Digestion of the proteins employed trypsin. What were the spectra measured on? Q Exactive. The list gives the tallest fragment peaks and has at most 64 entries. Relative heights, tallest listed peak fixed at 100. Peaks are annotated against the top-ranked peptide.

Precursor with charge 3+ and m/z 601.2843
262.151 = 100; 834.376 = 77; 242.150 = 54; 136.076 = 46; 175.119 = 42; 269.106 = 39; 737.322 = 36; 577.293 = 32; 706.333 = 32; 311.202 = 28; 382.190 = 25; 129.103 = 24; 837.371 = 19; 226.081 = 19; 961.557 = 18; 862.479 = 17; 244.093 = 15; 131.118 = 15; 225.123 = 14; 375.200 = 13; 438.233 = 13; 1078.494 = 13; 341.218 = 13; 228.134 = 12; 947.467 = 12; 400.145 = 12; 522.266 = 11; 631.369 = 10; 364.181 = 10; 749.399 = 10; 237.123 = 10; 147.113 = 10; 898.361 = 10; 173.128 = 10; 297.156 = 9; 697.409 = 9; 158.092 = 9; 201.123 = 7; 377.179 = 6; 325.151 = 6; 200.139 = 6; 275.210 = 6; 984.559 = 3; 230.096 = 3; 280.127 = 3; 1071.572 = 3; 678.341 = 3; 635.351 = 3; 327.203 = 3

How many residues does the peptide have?
Peptide length = 15 residues.

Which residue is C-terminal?
Arginine, symbol R.

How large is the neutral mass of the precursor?
1800.831 Da. Working: subtract the proton mass 1.00728 from the m/z, then multiply by 3.

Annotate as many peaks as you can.
175.119 → y1 +R
262.151 → y2 +S
377.179 → y3 +D
577.293 → y5 +SL
737.322 → y6 +C[Carbamidomethyl]
834.376 → y7 +P
947.467 → y8 +L
1078.494 → y9 +M
244.093 → b2 +EN
158.092 → y1-NH3
237.123 → y4-NH3++
226.081 → b2-H2O
325.151 → b3-H2O
438.233 → b4-H2O
706.333 → b6-H2O
837.371 → b7-H2O
173.128 → SL-CO internal
201.123 → SL internal
269.106 → MH internal
327.203 → NVL internal
382.190 → LMH internal
400.145 → MHM internal

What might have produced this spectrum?
ENVLMHMLPC[Carbamidomethyl]SLDSR - 99%
Probably mixed in: LQVLNLFNNK/2 at m/z 601.85, with y1 147.113, b2 242.150, b3 341.218, y3 375.200, y4 522.266, y5 635.351, y6 749.399, y7 862.479